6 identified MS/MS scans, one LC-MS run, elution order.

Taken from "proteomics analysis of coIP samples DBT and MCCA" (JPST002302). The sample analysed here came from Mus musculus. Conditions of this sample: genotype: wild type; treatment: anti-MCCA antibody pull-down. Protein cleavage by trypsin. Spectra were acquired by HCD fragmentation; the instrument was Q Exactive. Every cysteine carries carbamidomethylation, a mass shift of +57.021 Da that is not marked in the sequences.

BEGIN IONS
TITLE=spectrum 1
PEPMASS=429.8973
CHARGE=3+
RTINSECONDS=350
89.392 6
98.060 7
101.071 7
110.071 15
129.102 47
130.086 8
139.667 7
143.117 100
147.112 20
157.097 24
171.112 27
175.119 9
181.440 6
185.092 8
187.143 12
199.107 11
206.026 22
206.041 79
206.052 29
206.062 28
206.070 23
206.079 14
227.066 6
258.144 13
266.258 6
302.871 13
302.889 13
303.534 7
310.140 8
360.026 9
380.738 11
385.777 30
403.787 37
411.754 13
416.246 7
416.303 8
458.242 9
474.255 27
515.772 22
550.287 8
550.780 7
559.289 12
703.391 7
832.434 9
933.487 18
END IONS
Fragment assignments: 147.112 [y1]; 474.255 [y4]; 703.391 [y6]; 832.434 [y7]; 933.487 [y8]; 515.772 [y9++]; 559.289 [y10++]; 171.112 [b2]; 258.144 [b3]; 129.102 [y1-H2O]; 130.086 [y1-NH3]; 458.242 [y8-H2O++]; 550.287 [y10-H2O++]; 550.780 [y10-NH3++]; 143.117 [a2]
Plausible peptides:
- AVSPTETKPTEK (prob. 99%)
Modifications: none
Theoretical neutral mass: 1286.6718 Da
Precursor error: -1.3 ppm
Bond coverage: 7 of 11
Source protein: Titin (Ttn, A2ASS6)

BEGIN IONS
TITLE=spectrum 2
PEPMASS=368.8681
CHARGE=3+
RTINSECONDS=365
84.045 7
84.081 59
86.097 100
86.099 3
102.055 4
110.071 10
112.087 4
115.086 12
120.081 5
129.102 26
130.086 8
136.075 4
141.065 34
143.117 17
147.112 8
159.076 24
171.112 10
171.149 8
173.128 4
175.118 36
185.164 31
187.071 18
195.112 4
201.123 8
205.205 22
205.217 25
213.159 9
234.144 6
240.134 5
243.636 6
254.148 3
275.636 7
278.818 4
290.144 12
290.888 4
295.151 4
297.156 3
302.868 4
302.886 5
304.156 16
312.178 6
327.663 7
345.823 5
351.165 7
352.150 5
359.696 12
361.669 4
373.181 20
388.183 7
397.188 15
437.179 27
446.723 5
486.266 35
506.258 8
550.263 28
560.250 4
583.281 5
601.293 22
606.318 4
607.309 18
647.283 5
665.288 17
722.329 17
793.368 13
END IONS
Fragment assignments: 175.118 [y1]; 312.178 [y2]; 506.258 [y4]; 607.309 [y5]; 304.156 [y5++]; 722.329 [y6]; 361.669 [y6++]; 793.368 [y7]; 397.188 [y7++]; 446.723 [y8++]; 213.159 [b2]; 295.151 [y2-NH3]; 388.183 [y7-H2O++]; 185.164 [a2]; 86.097 [imm L/I]; 110.071 [imm H]; 112.087 [imm R-NH3]
Plausible peptides:
- LVVADTGHHR (prob. 99%)
Modifications: none
Theoretical neutral mass: 1103.5836 Da
Precursor error: -1.0 ppm
Bond coverage: 7 of 9
Source protein: NHL repeat-containing protein 2 (Nhlrc2, Q8BZW8)

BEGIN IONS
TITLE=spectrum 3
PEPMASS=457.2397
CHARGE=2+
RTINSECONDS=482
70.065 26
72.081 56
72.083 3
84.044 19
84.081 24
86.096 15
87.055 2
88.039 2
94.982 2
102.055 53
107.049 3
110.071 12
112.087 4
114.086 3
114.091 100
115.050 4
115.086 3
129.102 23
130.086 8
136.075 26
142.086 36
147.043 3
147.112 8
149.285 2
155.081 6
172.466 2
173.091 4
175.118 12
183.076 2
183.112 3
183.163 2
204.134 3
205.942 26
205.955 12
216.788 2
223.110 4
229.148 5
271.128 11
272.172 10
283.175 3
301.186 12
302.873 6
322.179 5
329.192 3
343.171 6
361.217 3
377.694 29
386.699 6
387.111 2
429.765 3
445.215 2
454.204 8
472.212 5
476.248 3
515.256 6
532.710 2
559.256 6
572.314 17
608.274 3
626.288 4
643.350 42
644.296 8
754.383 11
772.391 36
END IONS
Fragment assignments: 147.112 [y1]; 204.134 [y2]; 301.186 [y3]; 229.148 [y4++]; 572.314 [y5]; 643.350 [y6]; 322.179 [y6++]; 772.391 [y7]; 386.699 [y7++]; 142.086 [b1]; 271.128 [b2]; 129.102 [y1-H2O]; 130.086 [y1-NH3]; 283.175 [y3-H2O]; 754.383 [y7-H2O]; 377.694 [y7-H2O++]; 114.091 [a1]; 155.081 [int(PG)]; 343.171 [int(ADR)]; 472.212 [int(EADR)]; 70.065 [imm P]; 72.081 [imm V]; 84.044 [imm E-H2O]; 84.081 [imm K-NH3]; 88.039 [imm D]; 102.055 [imm E]; 112.087 [imm R-NH3]
Plausible peptides:
- (ac)-VEADRPGK (prob. 99%)
Modifications: acetylation on the N-terminus
Theoretical neutral mass: 912.4665 Da
Precursor error: -1.8 ppm
Bond coverage: 7 of 7

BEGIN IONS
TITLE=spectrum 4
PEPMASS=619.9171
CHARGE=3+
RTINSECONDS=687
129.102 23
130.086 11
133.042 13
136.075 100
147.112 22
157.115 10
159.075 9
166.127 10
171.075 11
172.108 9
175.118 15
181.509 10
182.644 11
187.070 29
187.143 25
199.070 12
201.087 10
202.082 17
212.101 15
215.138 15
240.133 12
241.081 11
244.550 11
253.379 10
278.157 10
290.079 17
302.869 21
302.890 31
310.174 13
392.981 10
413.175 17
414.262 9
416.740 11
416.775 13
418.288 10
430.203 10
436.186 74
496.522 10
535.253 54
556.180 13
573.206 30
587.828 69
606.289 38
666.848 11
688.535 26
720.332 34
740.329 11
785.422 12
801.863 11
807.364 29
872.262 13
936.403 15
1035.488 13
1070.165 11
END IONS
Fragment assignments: 147.112 [y1]; 436.186 [y3]; 535.253 [y4]; 606.289 [y5]; 720.332 [y6]; 807.364 [y7]; 936.403 [y8]; 212.101 [b2]; 413.175 [b4]; 573.206 [b5]; 129.102 [y1-H2O]; 130.086 [y1-NH3]; 556.180 [b5-NH3]; 159.075 [int(GE-CO)]; 187.070 [int(GE)]; 202.082 [int(SN)]; 290.079 [int(CE)]; 133.042 [imm C(cam)]; 136.075 [imm Y]
Plausible peptides:
- NPSNCYGEESNAVCEK (prob. 99%)
Modifications: only the fixed ones
Theoretical neutral mass: 1856.7305 Da
Precursor error: -0.6 ppm
Bond coverage: 10 of 15
Source protein: Alpha-2-macroglobulin (A2M, Q7SIH1)

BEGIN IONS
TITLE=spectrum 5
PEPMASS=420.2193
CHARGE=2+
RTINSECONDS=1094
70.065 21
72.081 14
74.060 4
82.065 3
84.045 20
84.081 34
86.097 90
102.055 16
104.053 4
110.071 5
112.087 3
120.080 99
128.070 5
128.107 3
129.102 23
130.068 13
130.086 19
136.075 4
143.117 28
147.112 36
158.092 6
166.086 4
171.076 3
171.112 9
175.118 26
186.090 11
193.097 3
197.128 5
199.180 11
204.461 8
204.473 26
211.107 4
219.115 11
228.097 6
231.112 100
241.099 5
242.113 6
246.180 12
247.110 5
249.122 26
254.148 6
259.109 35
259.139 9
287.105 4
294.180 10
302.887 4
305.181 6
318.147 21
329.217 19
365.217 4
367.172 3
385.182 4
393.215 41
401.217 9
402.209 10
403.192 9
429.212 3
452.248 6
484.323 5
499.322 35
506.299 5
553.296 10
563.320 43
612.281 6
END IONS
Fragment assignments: 147.112 [y1]; 246.180 [y2]; 393.215 [y3]; 506.299 [y4]; 563.320 [y5]; 129.102 [y1-H2O]; 130.086 [y1-NH3]; 329.217 [y3-CH4SO]; 499.322 [y5-CH4SO]; 259.109 [b2-H2O]; 429.212 [b4-H2O]; 102.055 [a1]; 249.122 [a2]; 143.117 [int(GI-CO)]; 171.112 [int(GI)]; 219.115 [int(M(ox)V-CO)]; 247.110 [int(M(ox)V)]; 318.147 [int(GIM(ox))]; 72.081 [imm V]; 84.045 [imm E-H2O]; 84.081 [imm K-NH3]; 86.097 [imm L/I]; 104.053 [imm M]; 120.080 [imm F]
Plausible peptides:
- EFGIM(ox)VK (prob. 99%)
Modifications: oxidation on M5
Theoretical neutral mass: 838.4259 Da
Precursor error: -2.2 ppm
Bond coverage: 5 of 6

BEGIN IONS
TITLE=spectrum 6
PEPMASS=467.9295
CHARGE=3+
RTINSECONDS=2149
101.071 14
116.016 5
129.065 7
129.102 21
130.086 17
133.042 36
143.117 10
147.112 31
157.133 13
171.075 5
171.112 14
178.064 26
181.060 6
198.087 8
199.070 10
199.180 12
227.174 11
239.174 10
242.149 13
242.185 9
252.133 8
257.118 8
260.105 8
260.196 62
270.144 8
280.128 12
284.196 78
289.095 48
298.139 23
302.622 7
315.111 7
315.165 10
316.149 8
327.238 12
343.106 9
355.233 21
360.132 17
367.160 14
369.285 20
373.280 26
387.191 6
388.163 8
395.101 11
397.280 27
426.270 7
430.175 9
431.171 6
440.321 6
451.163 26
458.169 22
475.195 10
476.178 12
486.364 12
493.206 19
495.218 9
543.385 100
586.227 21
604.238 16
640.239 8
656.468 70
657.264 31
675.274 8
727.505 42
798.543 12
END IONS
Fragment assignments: 147.112 [y1]; 260.196 [y2]; 373.280 [y3]; 486.364 [y4]; 543.385 [y5]; 656.468 [y6]; 727.505 [y7]; 798.543 [y8]; 316.149 [b3]; 476.178 [b4]; 604.238 [b5]; 675.274 [b6]; 129.102 [y1-H2O]; 130.086 [y1-NH3]; 242.185 [y2-H2O]; 199.070 [b2-H2O]; 298.139 [b3-H2O]; 458.169 [b4-H2O]; 586.227 [b5-H2O]; 657.264 [b6-H2O]; 143.117 [int(LG-CO)]; 171.112 [int(LG)]; 199.180 [int(LI-CO)]; 227.174 [int(LI)]; 242.149 [int(ALG)]; 260.105 [int(VC)]; 284.196 [int(LGL)]; 289.095 [int(CQ)]; 355.233 [int(ALGL)]; 360.132 [int(CQA)]; 388.163 [int(VCQ)]; 397.280 [int(LGLI)]; 431.171 [int(CQAA)]; 475.195 [int(SVCQ)]; 101.071 [imm Q]; 133.042 [imm C(cam)]
Plausible peptides:
- ESVCQAALGLILK (prob. 99%)
Modifications: only the fixed ones
Theoretical neutral mass: 1400.7697 Da
Precursor error: -2.2 ppm
Bond coverage: 10 of 12
Source protein: Methylcrotonoyl-CoA carboxylase subunit alpha, mitochondrial (Mccc1, Q99MR8)